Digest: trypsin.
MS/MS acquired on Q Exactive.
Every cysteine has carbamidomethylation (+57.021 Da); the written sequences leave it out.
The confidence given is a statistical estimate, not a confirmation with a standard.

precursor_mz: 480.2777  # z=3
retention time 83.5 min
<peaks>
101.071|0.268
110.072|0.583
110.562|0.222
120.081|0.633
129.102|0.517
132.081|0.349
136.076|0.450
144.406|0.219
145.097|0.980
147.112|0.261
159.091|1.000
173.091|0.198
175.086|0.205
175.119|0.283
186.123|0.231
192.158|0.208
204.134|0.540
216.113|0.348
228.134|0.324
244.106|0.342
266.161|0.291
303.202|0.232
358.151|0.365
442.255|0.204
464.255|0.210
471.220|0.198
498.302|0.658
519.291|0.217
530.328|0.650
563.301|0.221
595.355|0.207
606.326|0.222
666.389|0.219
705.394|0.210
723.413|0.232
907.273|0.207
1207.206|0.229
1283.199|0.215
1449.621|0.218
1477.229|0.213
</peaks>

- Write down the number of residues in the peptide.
  13 residues long.

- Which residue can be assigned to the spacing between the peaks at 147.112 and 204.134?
  Gap: 57.022 | Match: glycine (G) | Residue mass: 57.021

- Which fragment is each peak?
  147.11 y1; 204.13 y2; 303.20 y3; 530.33 y5; 498.30 b4; 595.36 b5; 666.39 b6; 723.41 b7; 129.10 y1-H2O; 186.12 y2-H2O; 159.09 imm(W)

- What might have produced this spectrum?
  IIRDPAGWLNVGK
Assignment confidence: 99%

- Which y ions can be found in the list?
  y1, y2, y3 and y5.

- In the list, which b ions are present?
  b4, b5, b6 and b7.

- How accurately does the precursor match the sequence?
  Expected m/z 480.2770; deviation +1.4 ppm.